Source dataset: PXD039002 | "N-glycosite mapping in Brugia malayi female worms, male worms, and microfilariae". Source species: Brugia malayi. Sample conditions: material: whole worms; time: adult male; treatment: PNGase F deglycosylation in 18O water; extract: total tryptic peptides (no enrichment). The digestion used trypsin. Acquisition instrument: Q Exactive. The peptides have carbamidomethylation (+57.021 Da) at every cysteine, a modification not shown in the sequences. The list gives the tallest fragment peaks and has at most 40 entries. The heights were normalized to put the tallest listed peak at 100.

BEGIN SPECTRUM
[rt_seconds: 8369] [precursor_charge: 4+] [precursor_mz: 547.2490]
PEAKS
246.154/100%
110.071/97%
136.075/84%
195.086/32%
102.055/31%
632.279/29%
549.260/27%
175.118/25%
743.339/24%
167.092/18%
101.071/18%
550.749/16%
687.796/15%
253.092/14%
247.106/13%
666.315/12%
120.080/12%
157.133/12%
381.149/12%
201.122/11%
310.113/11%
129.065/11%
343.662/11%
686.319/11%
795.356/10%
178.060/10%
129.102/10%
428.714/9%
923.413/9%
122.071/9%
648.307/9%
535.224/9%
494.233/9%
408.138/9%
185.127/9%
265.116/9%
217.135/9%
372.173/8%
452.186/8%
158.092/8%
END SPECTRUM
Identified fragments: y1 +R 175.118 | y2 +A 246.154 | y5 +STD 549.260 | y6 +H 686.319 | y6²⁺ 343.662 | y7 +G 743.339 | y7²⁺ 372.173 | y8²⁺ +I 428.714 | y10²⁺ +ED 550.749 | y11²⁺ +Y 632.279 | b2 +LA 185.127 | b5 +GHD 494.233 | b7 +AT 666.315 | b8 +E 795.356 | b9 +Q 923.413 | y1-NH3 158.092 | y12-NH3²⁺ 687.796 | b7-H2O 648.307 | b10-NH3²⁺ 535.224 | a2 157.133 | internal AG 129.065 | internal GH-CO 167.092 | internal GH 195.086 | internal HD 253.092 | internal GHD 310.113 | internal AGHD 381.149 | internal YED 408.138 | immonium Q 101.071 | immonium E 102.055 | immonium H 110.071 | immonium Y 136.075
Candidates, best first:
* LAGHDATEQYEDIGHSTDAR, 99%
Elemental formula: C90H136N28O36; Calculated monoisotopic mass: 2184.9672 Da; Precursor error: -0.1 ppm; Bond coverage: 12 of 19; Residues the ladder does not order: L1-A2, G3-D5, A6-T7, E11-D12, S16-D18